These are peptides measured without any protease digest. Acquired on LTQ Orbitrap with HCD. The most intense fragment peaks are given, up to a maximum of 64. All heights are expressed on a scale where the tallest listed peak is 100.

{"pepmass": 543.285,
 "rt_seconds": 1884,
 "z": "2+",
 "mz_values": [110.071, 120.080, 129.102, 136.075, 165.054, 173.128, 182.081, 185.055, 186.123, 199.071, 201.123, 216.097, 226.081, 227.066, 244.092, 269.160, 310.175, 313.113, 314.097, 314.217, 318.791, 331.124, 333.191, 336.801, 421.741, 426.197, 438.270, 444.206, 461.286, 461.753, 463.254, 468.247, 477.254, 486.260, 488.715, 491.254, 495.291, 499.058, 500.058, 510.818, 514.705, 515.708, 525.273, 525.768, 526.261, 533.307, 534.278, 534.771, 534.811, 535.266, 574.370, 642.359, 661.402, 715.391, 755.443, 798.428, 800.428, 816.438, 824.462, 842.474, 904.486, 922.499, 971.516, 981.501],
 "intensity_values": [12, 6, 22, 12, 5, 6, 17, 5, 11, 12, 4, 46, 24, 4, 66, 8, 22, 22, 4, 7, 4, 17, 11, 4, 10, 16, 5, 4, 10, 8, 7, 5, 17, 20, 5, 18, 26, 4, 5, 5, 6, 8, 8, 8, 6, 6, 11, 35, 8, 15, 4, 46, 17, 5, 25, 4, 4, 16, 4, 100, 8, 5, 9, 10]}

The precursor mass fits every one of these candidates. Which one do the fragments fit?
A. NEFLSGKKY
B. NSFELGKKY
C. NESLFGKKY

Candidate C, NESLFGKKY. Count the b and y ions that match: 10 for A, 7 for B and 14 for C.

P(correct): 99%
Annotation:
120.080: immonium F
136.075: immonium Y
173.128: int(SL-CO)
182.081: y1
186.123: int(GK)
201.123: int(SL)
216.097: a2
226.081: b2-H2O
227.066: b2-NH3
244.092: b2
310.175: y2
313.113: b3-H2O
314.097: b3-NH3
314.217: int(GKK)
331.124: b3
333.191: int(FGK)
421.741: y7^2+
426.197: b4-H2O
438.270: y3
444.206: b4
461.286: int(FGKK)
477.254: y8-H2O^2+
486.260: y8^2+
495.291: y4
534.278: p-H2O^2+
534.771: p-NH3^2+
642.359: y5
755.443: y6
824.462: y7-H2O
842.474: y7
904.486: b8
971.516: y8